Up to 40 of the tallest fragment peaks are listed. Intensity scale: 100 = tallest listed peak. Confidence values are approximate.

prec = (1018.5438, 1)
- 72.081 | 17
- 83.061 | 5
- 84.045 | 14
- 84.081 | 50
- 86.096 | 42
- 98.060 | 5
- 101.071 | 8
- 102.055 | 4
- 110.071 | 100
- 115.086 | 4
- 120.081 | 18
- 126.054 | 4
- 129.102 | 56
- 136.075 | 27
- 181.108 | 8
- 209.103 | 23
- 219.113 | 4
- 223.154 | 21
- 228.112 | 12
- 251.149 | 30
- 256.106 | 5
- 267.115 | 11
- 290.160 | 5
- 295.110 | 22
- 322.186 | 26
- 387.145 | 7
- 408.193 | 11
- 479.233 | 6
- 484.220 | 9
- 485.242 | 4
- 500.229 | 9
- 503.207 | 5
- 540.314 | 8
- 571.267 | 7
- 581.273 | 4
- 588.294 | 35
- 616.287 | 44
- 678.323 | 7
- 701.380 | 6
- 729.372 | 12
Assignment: YMIAHITGL - 98%
Modified residues: none
Calculated monoisotopic mass: 1017.5317 Da
Mass error: +4.7 ppm
Cleavages seen: 5 of 8
Protein: Thymidylate synthase (TYMS, P04818)
Protein positions: 235-243
Taxon: Homo sapiens
Neutral mass: 1017.537 Da
Residues the ladder does not order: Y1-M2, T7-L9
Fragment matches: [(110.07, "Imm-H"), (616.29, "b5"), (86.10, "Imm-L/I"), (588.29, "a5"), (251.15, "int HI"), (136.08, "Imm-Y"), (322.19, "int IAH"), (209.10, "int AH"), (295.11, "b2"), (223.15, "int HI-CO"), (729.37, "b6"), (408.19, "b3"), (267.12, "a2"), (181.11, "int AH-CO"), (540.31, "y5"), (701.38, "a6"), (479.23, "b4")]

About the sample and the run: This one is from Homo sapiens. Immunopeptidomics study profiling the HLA class I ligandome (peptides presented by HLA class I) of the colorectal cancer cell line HCT15 carrying beta-2-microglobulin (HCT15/b2m). HLA class I complexes were immunoprecipitated with the W6/32 antibody and the eluted peptides analysed by LC-MS/MS; a single run is deposited. Undigested sample; no protease applied. The instrument was Q Exactive.